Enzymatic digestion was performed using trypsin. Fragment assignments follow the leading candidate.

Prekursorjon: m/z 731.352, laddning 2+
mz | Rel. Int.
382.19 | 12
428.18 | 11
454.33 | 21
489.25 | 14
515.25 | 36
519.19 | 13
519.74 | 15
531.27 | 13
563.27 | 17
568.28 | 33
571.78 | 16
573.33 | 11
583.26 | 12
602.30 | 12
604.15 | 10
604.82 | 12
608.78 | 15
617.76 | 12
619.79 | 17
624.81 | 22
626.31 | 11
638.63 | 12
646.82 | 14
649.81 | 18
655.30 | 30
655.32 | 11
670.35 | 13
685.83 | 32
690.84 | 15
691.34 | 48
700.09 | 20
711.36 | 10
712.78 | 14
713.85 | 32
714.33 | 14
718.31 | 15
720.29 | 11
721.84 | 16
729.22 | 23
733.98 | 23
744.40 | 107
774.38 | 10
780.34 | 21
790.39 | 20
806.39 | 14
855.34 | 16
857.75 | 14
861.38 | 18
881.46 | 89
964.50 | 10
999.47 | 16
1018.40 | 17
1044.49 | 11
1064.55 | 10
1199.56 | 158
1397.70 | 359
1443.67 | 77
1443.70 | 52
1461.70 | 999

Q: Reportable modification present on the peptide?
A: Yes. The peptide carries the following: oxidation on M5.

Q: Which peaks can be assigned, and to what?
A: y5 = 573.33; y7 +GN = 744.40; y8 +H = 881.46; y10^2 +NM(ox) = 571.78; y11 +G = 1199.56; y12^2 +V = 649.81; b9 = 1018.40; y6-NH3 = 670.35; y9-CH4SO = 964.50; precursor = 1461.70

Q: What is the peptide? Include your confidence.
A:
- YVGNM(ox)HGNEVLGR, 0.99

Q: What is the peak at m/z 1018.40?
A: The signal at m/z 1018.40 is annotated b9: the first 9 residues (YVGNMHGNE), charge 1+.